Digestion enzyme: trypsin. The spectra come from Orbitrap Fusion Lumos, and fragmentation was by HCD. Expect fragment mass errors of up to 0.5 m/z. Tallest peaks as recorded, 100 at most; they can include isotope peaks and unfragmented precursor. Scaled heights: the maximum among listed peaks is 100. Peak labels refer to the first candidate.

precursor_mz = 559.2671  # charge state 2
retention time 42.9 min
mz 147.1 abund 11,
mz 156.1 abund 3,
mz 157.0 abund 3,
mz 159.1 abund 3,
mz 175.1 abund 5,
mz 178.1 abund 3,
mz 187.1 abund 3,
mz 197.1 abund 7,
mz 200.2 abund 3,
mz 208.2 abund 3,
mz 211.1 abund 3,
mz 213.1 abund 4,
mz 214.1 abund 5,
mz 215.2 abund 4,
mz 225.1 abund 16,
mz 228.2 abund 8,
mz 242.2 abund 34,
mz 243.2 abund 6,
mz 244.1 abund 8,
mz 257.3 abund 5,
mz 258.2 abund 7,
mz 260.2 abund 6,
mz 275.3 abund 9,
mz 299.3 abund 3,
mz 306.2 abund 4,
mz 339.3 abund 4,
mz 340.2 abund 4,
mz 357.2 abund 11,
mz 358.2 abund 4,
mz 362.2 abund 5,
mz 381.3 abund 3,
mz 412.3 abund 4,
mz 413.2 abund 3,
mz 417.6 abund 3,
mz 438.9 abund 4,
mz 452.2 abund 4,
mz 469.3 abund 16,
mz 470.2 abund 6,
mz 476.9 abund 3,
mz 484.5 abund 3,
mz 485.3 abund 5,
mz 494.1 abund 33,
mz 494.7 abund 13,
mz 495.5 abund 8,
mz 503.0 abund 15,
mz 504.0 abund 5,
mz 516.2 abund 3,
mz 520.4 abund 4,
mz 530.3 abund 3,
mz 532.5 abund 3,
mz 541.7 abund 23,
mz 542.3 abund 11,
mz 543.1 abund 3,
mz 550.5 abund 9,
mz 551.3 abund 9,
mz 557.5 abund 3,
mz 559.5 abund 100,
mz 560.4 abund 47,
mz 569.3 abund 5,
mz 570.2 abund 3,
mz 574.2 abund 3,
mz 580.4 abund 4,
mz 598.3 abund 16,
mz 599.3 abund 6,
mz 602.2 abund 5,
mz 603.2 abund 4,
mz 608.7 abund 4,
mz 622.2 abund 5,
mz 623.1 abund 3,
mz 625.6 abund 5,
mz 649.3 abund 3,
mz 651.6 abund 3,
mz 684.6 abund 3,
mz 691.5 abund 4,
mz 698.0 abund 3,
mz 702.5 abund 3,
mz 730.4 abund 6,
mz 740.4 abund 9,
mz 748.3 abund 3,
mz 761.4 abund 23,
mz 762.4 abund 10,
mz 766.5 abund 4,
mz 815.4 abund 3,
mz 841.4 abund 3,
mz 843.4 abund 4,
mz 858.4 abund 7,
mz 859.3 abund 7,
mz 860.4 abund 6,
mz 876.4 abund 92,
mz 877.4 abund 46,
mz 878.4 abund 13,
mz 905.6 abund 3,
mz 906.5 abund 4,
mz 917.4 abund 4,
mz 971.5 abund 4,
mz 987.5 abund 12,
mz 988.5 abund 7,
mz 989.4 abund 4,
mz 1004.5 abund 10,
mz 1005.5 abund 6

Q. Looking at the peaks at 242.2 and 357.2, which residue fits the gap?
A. The distance between the peaks is 115.0, which fits the residue mass of aspartate (D), 115.0.

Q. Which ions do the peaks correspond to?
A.
mz,ion
147.1,y1 +K
275.3,y2 +Q
412.3,y3 +H
469.3,y4 +G
598.3,y5 +E
761.4,y6 +Y
876.4,y7 +D
1004.5,y8 +Q
503.0,y8(2+)
242.2,b2 +LQ
357.2,b3 +D
649.3,b5 +YE
843.4,b7 +GH
971.5,b8 +Q
580.4,y5-H2O
858.4,y7-H2O
859.3,y7-NH3
987.5,y8-NH3
225.1,b2-NH3
339.3,b3-H2O
214.1,a2
550.5,precursor-H2O(2+)
358.2,b3 isotope
470.2,y4 isotope
599.3,y5 isotope
762.4,y6 isotope
877.4,y7 isotope
988.5,y8-NH3 isotope
1005.5,y8 isotope

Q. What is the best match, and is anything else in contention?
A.
1. LQDYEGHQK 0.99

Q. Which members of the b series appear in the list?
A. b2, b3, b5, b7 and b8.

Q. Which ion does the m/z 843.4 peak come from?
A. The signal at m/z 843.4 is annotated b7: the first 7 residues (LQDYEGH), charge 1+.

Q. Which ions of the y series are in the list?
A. y1, y2, y3, y4, y5, y6, y7 and y8.